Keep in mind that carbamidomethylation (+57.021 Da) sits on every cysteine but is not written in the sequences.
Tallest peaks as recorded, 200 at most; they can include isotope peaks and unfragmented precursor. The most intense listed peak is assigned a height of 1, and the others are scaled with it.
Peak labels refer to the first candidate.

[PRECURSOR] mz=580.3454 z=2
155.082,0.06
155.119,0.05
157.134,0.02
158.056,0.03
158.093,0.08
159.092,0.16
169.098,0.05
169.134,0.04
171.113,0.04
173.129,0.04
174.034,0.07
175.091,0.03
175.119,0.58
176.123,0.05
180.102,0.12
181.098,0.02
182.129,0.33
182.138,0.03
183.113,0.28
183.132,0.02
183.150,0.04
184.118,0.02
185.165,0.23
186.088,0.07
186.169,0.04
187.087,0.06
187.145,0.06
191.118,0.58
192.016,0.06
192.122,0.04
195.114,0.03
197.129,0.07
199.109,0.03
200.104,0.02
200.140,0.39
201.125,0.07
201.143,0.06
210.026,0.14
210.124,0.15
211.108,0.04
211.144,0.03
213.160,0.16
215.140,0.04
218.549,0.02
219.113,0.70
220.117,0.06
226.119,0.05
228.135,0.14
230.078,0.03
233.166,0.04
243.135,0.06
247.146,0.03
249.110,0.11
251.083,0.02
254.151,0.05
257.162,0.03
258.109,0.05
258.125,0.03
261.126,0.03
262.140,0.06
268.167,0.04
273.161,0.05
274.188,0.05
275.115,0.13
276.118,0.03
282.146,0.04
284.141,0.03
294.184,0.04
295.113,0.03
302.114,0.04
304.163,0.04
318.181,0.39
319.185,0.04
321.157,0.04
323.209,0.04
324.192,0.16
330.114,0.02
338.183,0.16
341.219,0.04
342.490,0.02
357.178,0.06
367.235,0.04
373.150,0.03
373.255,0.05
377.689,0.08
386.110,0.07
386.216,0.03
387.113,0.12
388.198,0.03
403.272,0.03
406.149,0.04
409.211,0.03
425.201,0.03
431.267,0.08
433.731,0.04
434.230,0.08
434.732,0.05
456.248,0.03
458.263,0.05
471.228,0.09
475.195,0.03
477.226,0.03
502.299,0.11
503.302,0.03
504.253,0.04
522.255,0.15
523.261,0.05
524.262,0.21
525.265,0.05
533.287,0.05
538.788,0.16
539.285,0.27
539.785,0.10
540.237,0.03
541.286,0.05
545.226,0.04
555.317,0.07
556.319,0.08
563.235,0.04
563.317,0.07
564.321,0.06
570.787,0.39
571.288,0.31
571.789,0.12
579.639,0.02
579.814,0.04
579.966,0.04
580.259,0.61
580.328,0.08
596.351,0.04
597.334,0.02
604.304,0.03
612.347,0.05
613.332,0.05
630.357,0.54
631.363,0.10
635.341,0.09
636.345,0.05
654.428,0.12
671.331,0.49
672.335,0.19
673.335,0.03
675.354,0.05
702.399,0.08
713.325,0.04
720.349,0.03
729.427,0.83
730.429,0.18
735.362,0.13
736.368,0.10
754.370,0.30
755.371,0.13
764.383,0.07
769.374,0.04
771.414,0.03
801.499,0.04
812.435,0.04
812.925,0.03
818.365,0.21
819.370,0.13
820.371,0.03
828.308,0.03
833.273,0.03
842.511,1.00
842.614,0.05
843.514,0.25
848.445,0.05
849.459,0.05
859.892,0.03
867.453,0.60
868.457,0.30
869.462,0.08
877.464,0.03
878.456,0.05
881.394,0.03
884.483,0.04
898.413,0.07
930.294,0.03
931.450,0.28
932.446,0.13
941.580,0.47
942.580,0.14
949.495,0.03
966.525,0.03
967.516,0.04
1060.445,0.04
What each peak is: y1 (175.119) | y2 (274.188) | y3 (373.255) | y4 (502.299) | y5 (630.357) | y6 (729.427) | y7 (842.511) | y8 (941.580) | b2 (219.113) | b3 (318.181) | b4 (431.267) | y1-NH3 (158.093) | y2-NH3 (257.162) | y5-H2O (612.347) | y5-NH3 (613.332) | a2 (191.118) | a4 (403.272) | int(VQE) (357.178) | int(VQEV) (456.248) | y1 iso1 (176.123) | a2 iso1 (192.122) | b2 iso1 (220.117) | b3 iso1 (319.185) | y4 iso1 (503.302) | y5 iso1 (631.363) | y6 iso1 (730.429) | y7 iso1 (843.514) | y8 iso1 (942.580)
Proposed peptide: AFVLVQEVVR
How sure: 0.99
Other candidates: none close
Modified residues: none | Molecular formula: C54H90N14O14 | Mass error: +0.1 ppm | Explained intensity: 33% | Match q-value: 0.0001 | Measured neutral mass: 1158.676 Da | Residues whose order the peaks leave open: A1-F2
Apparently also in the isolation window: QVLM[+15.9949]FWYR (2+, m/z 579.79): b2 (228.135) | y2 (338.183) | b3 (341.219) | y3 (524.262) | y4 (671.331) | y5 (818.365) | y6 (931.450)

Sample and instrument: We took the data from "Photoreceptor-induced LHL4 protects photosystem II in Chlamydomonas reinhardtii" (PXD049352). The sample was sourced from Chlamydomonas reinhardtii. The protease used was trypsin. Instrument used: Orbitrap Exploris 480.